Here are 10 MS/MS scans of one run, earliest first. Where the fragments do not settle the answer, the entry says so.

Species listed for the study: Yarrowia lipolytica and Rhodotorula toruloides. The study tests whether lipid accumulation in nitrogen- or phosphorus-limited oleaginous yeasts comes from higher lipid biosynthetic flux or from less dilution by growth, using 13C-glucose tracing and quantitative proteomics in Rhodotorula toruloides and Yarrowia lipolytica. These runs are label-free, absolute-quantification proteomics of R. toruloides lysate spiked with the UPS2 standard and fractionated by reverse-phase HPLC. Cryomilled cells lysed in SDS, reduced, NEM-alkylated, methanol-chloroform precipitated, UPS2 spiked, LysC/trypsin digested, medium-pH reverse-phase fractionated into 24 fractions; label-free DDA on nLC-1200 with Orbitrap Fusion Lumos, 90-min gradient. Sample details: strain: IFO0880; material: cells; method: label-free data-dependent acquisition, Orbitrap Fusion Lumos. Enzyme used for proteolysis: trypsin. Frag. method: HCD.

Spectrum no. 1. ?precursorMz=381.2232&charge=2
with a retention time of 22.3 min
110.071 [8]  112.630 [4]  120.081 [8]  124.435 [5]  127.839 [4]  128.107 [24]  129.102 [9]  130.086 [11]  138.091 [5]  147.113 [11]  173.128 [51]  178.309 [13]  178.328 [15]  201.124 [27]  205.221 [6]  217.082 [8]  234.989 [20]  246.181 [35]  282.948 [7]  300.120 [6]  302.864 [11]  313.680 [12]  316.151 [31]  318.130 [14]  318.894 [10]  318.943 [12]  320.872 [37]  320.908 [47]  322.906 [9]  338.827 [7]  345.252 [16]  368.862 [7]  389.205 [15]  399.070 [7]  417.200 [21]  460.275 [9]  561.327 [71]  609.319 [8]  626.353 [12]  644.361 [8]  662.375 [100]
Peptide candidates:
  VTTDVVK [probable, 95%]
Explained peaks:
110.071 [8][none]  112.630 [4][none]  120.081 [8][none]  124.435 [5][none]  127.839 [4][none]  128.107 [24][none]  129.102 [9][y1-H2O]  130.086 [11][y1-NH3]  138.091 [5][none]  147.113 [11][y1]  173.128 [51][a2]  178.309 [13][none]  178.328 [15][none]  201.124 [27][b2]  205.221 [6][none]  217.082 [8][int(TD)]  234.989 [20][none]  246.181 [35][y2]  282.948 [7][none]  300.120 [6][int(TTD-H2O)]  302.864 [11][none]  313.680 [12][none]  316.151 [31][int(TDV)]  318.130 [14][int(TTD)]  318.894 [10][none]  318.943 [12][none]  320.872 [37][none]  320.908 [47][none]  322.906 [9][none]  338.827 [7][none]  345.252 [16][y3]  368.862 [7][none]  389.205 [15][a4]  399.070 [7][none]  417.200 [21][b4]  460.275 [9][y4]  561.327 [71][y5]  609.319 [8][none]  626.353 [12][none]  644.361 [8][y6-H2O]  662.375 [100][y6]

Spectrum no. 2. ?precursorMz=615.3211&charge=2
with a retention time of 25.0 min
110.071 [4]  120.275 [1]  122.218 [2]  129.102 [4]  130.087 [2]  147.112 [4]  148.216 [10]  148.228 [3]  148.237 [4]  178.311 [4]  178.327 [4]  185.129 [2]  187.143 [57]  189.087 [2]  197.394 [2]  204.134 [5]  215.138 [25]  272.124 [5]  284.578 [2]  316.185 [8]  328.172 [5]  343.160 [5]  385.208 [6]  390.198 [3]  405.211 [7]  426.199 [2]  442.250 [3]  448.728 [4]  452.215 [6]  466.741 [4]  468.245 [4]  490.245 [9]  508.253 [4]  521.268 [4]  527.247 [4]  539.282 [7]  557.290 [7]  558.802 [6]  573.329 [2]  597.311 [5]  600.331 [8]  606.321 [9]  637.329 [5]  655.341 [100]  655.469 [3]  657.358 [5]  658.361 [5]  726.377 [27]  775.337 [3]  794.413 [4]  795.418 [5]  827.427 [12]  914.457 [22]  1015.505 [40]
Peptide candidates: unidentified

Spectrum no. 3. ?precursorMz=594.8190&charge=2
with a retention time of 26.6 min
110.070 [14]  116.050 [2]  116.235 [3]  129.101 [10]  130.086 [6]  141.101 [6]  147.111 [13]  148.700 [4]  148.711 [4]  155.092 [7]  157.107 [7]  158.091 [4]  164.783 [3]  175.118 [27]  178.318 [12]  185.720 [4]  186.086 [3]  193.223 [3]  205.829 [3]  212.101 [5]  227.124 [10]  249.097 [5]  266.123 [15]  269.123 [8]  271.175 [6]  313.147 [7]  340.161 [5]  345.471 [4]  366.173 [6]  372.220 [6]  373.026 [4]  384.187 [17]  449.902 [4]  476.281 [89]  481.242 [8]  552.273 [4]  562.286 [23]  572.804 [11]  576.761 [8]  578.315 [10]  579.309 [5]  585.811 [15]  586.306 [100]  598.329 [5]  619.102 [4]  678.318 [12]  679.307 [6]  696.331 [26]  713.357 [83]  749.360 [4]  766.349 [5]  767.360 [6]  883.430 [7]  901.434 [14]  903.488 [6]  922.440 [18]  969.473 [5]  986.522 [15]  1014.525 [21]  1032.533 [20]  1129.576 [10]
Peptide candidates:
  REQLADTSLR [probable, 95%]
Explained peaks:
110.070 [14][none]  116.050 [2][none]  116.235 [3][none]  129.101 [10][none]  130.086 [6][none]  141.101 [6][none]  147.111 [13][none]  148.700 [4][none]  148.711 [4][none]  155.092 [7][none]  157.107 [7][y1-H2O]  158.091 [4][y1-NH3]  164.783 [3][none]  175.118 [27][y1]  178.318 [12][none]  185.720 [4][none]  186.086 [3][none]  193.223 [3][none]  205.829 [3][none]  212.101 [5][none]  227.124 [10][none]  249.097 [5][none]  266.123 [15][none]  269.123 [8][b2-NH3]  271.175 [6][y2-NH3]  313.147 [7][none]  340.161 [5][none]  345.471 [4][none]  366.173 [6][none]  372.220 [6][none]  373.026 [4][none]  384.187 [17][none]  449.902 [4][none]  476.281 [89][y4]  481.242 [8][none]  552.273 [4][none]  562.286 [23][none]  572.804 [11][none]  576.761 [8][none]  578.315 [10][none]  579.309 [5][none]  585.811 [15][p-H2O^2]  586.306 [100][p-NH3^2]  598.329 [5][b5]  619.102 [4][none]  678.318 [12][none]  679.307 [6][none]  696.331 [26][b6-NH3]  713.357 [83][b6]  749.360 [4][none]  766.349 [5][none]  767.360 [6][none]  883.430 [7][b8-H2O]  901.434 [14][b8]  903.488 [6][y8]  922.440 [18][none]  969.473 [5][none]  986.522 [15][a9]  1014.525 [21][b9]  1032.533 [20][y9]  1129.576 [10][none]

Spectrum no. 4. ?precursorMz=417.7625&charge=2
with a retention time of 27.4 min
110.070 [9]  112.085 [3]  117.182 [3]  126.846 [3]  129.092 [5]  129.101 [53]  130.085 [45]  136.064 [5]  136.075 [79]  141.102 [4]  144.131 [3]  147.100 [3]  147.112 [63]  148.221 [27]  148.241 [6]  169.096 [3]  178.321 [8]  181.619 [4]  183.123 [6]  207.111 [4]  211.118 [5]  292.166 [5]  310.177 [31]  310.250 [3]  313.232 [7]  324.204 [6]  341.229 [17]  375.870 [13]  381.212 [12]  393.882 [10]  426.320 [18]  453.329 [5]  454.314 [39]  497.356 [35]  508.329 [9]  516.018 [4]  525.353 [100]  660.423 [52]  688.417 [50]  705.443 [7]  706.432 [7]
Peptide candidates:
  RALIAYK [possible, 60%]
Explained peaks:
110.070 [9][none]  112.085 [3][immonium R-NH3]  117.182 [3][none]  126.846 [3][none]  129.092 [5][none]  129.101 [53][y1-H2O]  130.085 [45][y1-NH3]  136.064 [5][none]  136.075 [79][immonium Y]  141.102 [4][none]  144.131 [3][none]  147.100 [3][none]  147.112 [63][y1]  148.221 [27][none]  148.241 [6][none]  169.096 [3][none]  178.321 [8][none]  181.619 [4][none]  183.123 [6][none]  207.111 [4][none]  211.118 [5][b2-NH3]  292.166 [5][y2-H2O]  310.177 [31][y2]  310.250 [3][none]  313.232 [7][a3]  324.204 [6][b3-NH3]  341.229 [17][b3]  375.870 [13][none]  381.212 [12][y3]  393.882 [10][none]  426.320 [18][a4]  453.329 [5][none]  454.314 [39][b4]  497.356 [35][a5]  508.329 [9][b5-NH3]  516.018 [4][none]  525.353 [100][b5]  660.423 [52][a6]  688.417 [50][b6]  705.443 [7][none]  706.432 [7][none]

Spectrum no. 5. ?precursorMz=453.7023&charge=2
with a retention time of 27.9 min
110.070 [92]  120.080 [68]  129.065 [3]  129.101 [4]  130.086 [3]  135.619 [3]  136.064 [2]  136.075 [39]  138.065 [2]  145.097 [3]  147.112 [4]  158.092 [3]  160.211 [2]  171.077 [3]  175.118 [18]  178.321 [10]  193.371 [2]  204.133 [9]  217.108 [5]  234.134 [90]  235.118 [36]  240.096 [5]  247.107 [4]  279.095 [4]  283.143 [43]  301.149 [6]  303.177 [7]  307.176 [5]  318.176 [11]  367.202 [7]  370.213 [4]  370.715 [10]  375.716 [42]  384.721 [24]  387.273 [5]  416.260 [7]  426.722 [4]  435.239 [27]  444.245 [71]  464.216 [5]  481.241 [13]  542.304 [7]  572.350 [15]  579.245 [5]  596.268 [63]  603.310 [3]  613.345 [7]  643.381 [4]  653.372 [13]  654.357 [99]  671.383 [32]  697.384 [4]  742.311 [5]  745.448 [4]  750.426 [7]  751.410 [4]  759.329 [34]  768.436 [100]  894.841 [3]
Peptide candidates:
  FYDYNGK [confident, 98%]
Explained peaks:
110.070 [92][none]  120.080 [68][immonium F]  129.065 [3][none]  129.101 [4][y1-H2O]  130.086 [3][y1-NH3]  135.619 [3][none]  136.064 [2][none]  136.075 [39][immonium Y]  138.065 [2][none]  145.097 [3][none]  147.112 [4][y1]  158.092 [3][none]  160.211 [2][none]  171.077 [3][none]  175.118 [18][none]  178.321 [10][none]  193.371 [2][none]  204.133 [9][y2]  217.108 [5][none]  234.134 [90][none]  235.118 [36][none]  240.096 [5][none]  247.107 [4][none]  279.095 [4][none]  283.143 [43][a2]  301.149 [6][y3-NH3]  303.177 [7][none]  307.176 [5][none]  318.176 [11][y3]  367.202 [7][none]  370.213 [4][none]  370.715 [10][none]  375.716 [42][none]  384.721 [24][none]  387.273 [5][none]  416.260 [7][none]  426.722 [4][none]  435.239 [27][none]  444.245 [71][none]  464.216 [5][y4-NH3]  481.241 [13][y4]  542.304 [7][none]  572.350 [15][none]  579.245 [5][y5-NH3]  596.268 [63][y5]  603.310 [3][none]  613.345 [7][none]  643.381 [4][none]  653.372 [13][none]  654.357 [99][none]  671.383 [32][none]  697.384 [4][none]  742.311 [5][y6-NH3]  745.448 [4][none]  750.426 [7][none]  751.410 [4][none]  759.329 [34][y6]  768.436 [100][none]  894.841 [3][none]

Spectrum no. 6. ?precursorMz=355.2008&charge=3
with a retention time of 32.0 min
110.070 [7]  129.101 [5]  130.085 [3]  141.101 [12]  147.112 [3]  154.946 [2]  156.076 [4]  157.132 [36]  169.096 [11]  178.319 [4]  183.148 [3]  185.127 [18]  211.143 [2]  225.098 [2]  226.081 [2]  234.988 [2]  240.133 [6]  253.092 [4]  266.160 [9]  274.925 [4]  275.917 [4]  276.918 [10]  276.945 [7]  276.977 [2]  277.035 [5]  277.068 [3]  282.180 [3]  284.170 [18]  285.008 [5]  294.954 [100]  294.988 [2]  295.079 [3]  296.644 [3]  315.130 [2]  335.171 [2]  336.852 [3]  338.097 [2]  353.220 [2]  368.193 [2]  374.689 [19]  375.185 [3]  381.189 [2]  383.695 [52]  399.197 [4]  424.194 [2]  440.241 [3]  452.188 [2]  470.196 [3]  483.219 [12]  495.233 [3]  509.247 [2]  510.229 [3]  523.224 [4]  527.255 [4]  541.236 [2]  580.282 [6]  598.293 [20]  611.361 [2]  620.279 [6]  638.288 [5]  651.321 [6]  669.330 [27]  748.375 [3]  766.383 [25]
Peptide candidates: not identified

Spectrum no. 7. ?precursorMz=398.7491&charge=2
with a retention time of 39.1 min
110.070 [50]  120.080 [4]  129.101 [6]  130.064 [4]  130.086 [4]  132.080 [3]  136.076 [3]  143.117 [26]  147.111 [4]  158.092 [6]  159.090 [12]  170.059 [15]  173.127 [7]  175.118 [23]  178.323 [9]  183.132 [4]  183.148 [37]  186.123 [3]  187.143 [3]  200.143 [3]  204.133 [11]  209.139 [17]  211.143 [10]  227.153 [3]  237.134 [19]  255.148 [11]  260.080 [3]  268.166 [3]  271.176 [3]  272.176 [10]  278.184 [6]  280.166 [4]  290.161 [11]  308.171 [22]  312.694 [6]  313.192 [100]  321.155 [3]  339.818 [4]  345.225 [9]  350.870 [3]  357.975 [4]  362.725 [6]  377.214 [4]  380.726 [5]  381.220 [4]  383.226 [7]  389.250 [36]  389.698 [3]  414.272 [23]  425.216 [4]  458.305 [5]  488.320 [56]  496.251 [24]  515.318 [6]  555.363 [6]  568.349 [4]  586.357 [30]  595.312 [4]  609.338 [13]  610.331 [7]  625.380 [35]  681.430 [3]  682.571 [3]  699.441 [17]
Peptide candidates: none found

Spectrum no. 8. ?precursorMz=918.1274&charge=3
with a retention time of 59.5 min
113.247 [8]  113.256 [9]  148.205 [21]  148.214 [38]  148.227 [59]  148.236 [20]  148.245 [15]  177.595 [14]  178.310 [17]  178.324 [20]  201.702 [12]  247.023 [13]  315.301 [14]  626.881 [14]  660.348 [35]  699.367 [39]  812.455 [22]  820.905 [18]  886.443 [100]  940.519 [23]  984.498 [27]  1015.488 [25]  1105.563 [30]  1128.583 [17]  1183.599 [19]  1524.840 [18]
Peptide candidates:
  REVSNIIQQAQNDQLEPEPGMTVR [probable, 90%]
Explained peaks:
113.247 [8][none]  113.256 [9][none]  148.205 [21][none]  148.214 [38][none]  148.227 [59][none]  148.236 [20][none]  148.245 [15][none]  177.595 [14][none]  178.310 [17][none]  178.324 [20][none]  201.702 [12][none]  247.023 [13][none]  315.301 [14][none]  626.881 [14][none]  660.348 [35][y6]  699.367 [39][b6]  812.455 [22][b7]  820.905 [18][none]  886.443 [100][y8]  940.519 [23][b8]  984.498 [27][none]  1015.488 [25][y9]  1105.563 [30][none]  1128.583 [17][y10]  1183.599 [19][none]  1524.840 [18][none]

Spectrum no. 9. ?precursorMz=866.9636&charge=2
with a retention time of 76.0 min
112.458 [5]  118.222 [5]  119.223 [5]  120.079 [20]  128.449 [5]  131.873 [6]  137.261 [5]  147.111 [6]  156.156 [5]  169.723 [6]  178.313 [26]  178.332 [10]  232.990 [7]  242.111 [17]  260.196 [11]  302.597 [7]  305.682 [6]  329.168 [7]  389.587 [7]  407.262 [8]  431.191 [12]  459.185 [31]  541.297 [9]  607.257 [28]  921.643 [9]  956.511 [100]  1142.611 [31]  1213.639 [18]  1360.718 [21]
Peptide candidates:
  STALFASVPQNLDTLR [probable, 90%]
Explained peaks:
112.458 [5][none]  118.222 [5][none]  119.223 [5][none]  120.079 [20][immonium F]  128.449 [5][none]  131.873 [6][none]  137.261 [5][none]  147.111 [6][none]  156.156 [5][none]  169.723 [6][none]  178.313 [26][none]  178.332 [10][none]  232.990 [7][none]  242.111 [17][b3-H2O]  260.196 [11][none]  302.597 [7][none]  305.682 [6][none]  329.168 [7][none]  389.587 [7][none]  407.262 [8][none]  431.191 [12][none]  459.185 [31][none]  541.297 [9][none]  607.257 [28][none]  921.643 [9][none]  956.511 [100][y8]  1142.611 [31][y10]  1213.639 [18][y11]  1360.718 [21][y12]

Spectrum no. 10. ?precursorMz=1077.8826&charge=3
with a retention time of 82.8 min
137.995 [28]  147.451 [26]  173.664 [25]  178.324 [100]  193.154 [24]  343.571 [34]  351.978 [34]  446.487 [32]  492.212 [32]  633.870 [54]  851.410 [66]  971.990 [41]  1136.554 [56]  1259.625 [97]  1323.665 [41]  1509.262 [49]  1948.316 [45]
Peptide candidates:
  TLATAQQFVESLPRPATAIAVDSSDEASLDK [possible, 60%]
Explained peaks:
137.995 [28][none]  147.451 [26][none]  173.664 [25][none]  178.324 [100][none]  193.154 [24][none]  343.571 [34][none]  351.978 [34][none]  446.487 [32][none]  492.212 [32][none]  633.870 [54][none]  851.410 [66][none]  971.990 [41][y19^2]  1136.554 [56][y22^2]  1259.625 [97][y24^2]  1323.665 [41][y25^2]  1509.262 [49][y29^2]  1948.316 [45][none]